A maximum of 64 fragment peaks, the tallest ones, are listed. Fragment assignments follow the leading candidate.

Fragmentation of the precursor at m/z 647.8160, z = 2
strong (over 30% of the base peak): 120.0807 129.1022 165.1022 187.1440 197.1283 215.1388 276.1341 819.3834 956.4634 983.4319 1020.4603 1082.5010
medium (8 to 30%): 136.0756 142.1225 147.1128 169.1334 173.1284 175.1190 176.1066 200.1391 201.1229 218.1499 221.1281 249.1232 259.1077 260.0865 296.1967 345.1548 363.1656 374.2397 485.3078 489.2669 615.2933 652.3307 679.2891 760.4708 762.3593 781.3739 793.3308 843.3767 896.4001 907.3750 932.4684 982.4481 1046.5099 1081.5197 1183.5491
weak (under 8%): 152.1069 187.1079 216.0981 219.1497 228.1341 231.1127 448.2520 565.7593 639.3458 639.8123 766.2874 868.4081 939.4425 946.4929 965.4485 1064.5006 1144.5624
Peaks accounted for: 120.0807: Imm-F; 175.1190: y1; 221.1281: a2; 231.1127: b2-H2O; 249.1232: b2; 345.1548: b3-H2O; 363.1656: b3; 762.3593: y6; 819.3834: y7; 932.4684: y8; 1046.5099: y9
Top hit: FTNIGDEETIR
Assignment confidence: confident
Modified residues: none
Precursor mass error: -2.0 ppm
Cleavages seen: 5 of 10
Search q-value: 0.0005
Measured neutral mass: 1293.617 Da

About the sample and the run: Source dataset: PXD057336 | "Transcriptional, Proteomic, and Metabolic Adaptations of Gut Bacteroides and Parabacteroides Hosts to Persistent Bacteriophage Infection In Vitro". Digestion of the proteins employed trypsin. Acquired on Orbitrap Exploris 480 with HCD.